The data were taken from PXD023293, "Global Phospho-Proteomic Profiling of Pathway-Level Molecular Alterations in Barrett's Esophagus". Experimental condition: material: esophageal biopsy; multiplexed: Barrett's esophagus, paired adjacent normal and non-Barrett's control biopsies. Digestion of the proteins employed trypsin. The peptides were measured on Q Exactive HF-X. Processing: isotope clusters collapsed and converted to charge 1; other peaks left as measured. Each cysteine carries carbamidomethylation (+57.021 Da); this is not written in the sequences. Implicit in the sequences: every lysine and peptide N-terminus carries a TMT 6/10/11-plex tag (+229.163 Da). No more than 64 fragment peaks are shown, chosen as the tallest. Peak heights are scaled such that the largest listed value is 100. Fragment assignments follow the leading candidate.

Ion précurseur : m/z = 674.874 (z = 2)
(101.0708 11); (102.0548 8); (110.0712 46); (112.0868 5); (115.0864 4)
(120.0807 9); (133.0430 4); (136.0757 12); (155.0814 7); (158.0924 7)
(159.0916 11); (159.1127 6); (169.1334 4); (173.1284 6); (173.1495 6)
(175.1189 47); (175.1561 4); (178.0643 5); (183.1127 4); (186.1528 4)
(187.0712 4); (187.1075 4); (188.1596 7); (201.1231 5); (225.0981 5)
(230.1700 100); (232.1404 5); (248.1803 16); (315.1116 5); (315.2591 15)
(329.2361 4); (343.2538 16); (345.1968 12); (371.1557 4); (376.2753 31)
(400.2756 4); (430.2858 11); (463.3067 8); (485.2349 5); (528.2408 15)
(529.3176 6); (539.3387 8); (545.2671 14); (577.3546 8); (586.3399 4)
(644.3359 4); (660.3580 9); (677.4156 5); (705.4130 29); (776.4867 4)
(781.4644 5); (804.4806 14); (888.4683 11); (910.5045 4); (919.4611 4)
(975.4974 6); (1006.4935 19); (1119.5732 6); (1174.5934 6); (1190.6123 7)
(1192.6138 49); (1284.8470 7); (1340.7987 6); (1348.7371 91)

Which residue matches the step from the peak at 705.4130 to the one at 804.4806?
Taking the difference yields 99.0676, in agreement with valine (V), residue mass 99.0684.

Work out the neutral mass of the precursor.
1347.733 Da; that is (m/z − 1.00728) times 2.

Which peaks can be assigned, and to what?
{"175.1189": "y1", "545.2671": "y5", "644.3359": "y6", "919.4611": "y8", "1006.4935": "y9", "343.2538": "b1", "430.2858": "b2", "577.3546": "b3", "705.4130": "b4", "804.4806": "b5", "158.0924": "y1-17", "528.2408": "y5-17", "315.2591": "a1", "677.4156": "a4", "776.4867": "a5", "1348.7371": "precursor", "371.1557": "internal PGSE", "101.0708": "imm. Q", "102.0548": "imm. E", "112.0868": "imm. R-17", "120.0807": "imm. F", "230.1700": "intact tag"}

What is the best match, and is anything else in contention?
1. LSFQVPGSER, probability 99%

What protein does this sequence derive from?
2'-5'-oligoadenylate synthase-like protein (OASL, Q15646), residues 395 to 404.

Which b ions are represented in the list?
b1, b2, b3, b4 and b5.